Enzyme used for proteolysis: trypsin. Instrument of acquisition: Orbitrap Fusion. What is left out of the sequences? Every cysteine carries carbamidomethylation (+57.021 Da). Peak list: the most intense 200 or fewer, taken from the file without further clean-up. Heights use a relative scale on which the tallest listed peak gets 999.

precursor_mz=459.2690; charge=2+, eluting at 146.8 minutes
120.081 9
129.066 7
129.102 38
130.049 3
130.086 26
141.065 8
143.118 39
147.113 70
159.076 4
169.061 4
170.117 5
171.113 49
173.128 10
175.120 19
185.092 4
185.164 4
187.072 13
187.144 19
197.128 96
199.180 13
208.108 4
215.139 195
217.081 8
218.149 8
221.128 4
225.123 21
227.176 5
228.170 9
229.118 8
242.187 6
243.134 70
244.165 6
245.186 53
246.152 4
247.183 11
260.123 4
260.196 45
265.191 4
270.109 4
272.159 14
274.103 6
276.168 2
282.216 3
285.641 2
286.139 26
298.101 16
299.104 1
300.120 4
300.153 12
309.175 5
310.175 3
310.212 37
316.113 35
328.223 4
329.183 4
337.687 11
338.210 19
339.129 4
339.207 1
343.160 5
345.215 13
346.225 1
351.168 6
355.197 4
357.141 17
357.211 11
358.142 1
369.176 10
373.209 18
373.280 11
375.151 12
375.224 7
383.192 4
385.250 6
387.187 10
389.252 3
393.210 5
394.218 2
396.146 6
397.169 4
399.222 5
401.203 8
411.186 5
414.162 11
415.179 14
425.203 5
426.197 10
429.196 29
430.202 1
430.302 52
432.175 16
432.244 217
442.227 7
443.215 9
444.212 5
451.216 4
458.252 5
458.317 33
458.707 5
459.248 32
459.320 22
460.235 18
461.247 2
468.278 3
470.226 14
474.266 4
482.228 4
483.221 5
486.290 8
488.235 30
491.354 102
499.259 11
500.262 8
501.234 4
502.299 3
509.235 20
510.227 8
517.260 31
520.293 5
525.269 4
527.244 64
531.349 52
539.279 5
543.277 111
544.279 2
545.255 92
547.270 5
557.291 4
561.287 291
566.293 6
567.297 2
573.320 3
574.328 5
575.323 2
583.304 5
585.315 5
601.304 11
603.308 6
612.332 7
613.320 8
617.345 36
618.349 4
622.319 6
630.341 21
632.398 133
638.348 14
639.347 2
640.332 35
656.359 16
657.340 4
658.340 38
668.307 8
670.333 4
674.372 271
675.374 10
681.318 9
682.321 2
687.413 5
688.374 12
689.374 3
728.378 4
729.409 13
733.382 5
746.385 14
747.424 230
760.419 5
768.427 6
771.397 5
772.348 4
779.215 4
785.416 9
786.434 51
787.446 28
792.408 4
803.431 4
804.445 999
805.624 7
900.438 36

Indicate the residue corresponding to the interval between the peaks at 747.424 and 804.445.
The gap comes to 57.021. The residue that fits is glycine (G), residue mass 57.021.

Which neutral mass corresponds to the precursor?
The calculation (m/z − 1.00728) × 2 returns 916.523 Da.

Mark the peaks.
147.113	y1 +K
260.196	y2 +I
373.280	y3 +L
430.302	y4 +G
531.349	y5 +T
632.398	y6 +T
747.424	y7 +D
804.445	y8 +G
171.113	b2 +IG
286.139	b3 +D
387.187	b4 +T
488.235	b5 +T
545.255	b6 +G
658.340	b7 +L
129.102	y1-H2O
130.086	y1-NH3
242.187	y2-H2O
729.409	y7-H2O
786.434	y8-H2O
369.176	b4-H2O
470.226	b5-H2O
527.244	b6-H2O
640.332	b7-H2O
143.118	a2
517.260	a6
630.341	a7
141.065	TG-H2O internal
159.076	TG internal
199.180	LI-CO internal
217.081	DT internal
227.176	LI internal
260.123	TTG internal
272.159	TGL internal
274.103	GDT internal
373.209	TTGL internal
375.151	GDTT internal

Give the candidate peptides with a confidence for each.
IGDTTGLIK
Posterior probability: 0.99

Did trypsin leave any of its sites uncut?
Zero.

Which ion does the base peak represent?
mz=804.445; ion=y8; description=the last 8 residues (GDTTGLIK), charge 1+

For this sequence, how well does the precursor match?
Since the calculated m/z is 459.2687, the error works out to +0.5 ppm.